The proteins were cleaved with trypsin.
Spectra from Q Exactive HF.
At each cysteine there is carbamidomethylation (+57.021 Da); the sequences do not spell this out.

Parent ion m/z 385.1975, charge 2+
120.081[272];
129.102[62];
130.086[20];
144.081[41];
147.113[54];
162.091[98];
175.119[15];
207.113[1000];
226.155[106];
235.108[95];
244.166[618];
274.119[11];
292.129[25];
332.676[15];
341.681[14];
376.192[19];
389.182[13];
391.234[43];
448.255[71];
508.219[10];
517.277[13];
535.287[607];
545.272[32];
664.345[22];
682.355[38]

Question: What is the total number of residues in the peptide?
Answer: Length: 7 residues.

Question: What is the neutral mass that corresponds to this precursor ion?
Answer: 768.380 Da, i.e. (m/z − 1.00728) × 2.

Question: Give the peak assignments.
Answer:
- 147.11: y1 +K
- 244.17: y2 +P
- 391.23: y3 +F
- 448.26: y4 +G
- 535.29: y5 +S
- 682.36: y6 +F
- 341.68: y6++
- 235.11: b2 +SF
- 129.10: y1-H2O
- 130.09: y1-NH3
- 226.16: y2-H2O
- 517.28: y5-H2O
- 664.35: y6-H2O
- 332.68: y6-H2O++
- 508.22: b5-H2O
- 207.11: a2
- 376.19: precursor-H2O++
- 274.12: internal FSG-H2O
- 292.13: internal FSG
- 389.18: internal SGFP
- 120.08: F immonium

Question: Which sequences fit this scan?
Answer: SFSGFPK
Confidence: near certain
Alternative assignments: none in contention

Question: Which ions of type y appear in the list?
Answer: y1, y2, y3, y4, y5 and y6.

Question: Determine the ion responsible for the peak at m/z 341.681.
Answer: The ion at m/z 341.681 is y6++, corresponding to the last 6 residues (FSGFPK), charge 2+.

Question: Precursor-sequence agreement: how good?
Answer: The calculated m/z is 385.1976, so the error is -0.3 ppm.

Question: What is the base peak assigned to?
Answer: The identity of the m/z 207.113 peak is a2: the first 2 residues (SF), charge 1+, minus CO.